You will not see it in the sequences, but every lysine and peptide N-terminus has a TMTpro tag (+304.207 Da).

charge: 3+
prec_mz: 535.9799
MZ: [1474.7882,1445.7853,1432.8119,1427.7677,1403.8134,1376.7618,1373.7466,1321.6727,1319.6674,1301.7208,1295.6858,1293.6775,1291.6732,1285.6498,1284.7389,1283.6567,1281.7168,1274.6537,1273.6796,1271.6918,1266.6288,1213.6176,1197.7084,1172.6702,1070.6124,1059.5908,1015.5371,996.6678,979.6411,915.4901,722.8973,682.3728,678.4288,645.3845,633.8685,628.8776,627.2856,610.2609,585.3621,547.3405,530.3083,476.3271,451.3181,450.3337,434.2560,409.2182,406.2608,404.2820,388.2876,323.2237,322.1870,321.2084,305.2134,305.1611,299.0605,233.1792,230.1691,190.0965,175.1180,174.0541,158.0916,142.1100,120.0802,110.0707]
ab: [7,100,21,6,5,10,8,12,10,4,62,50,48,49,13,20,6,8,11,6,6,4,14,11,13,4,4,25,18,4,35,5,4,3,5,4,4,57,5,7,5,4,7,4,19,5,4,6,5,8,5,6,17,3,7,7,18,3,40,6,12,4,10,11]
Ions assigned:
120.0802	imm(F)
158.0916	y1-17
175.1180	y1
305.1611	y2-17
305.2134	tag ion
322.1870	y2
406.2608	a1
409.2182	y3
434.2560	b1
547.3405	b2
610.2609	y4-17
627.2856	y4
633.8685	b5-18^2
979.6411	b3
1059.5908	y5
1172.6702	y6
1197.7084	b4
1284.7389	b5
Proposed peptide: EIKW(diox)SFR (0.90)
Molecular formula: C62[13C]14H118N14[15N]4O19 | Matched intensity: 27% | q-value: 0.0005

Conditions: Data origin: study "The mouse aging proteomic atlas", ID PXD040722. Species sampled: Mus musculus. The protease here was trypsin. Analysis was carried out on Orbitrap Fusion Lumos.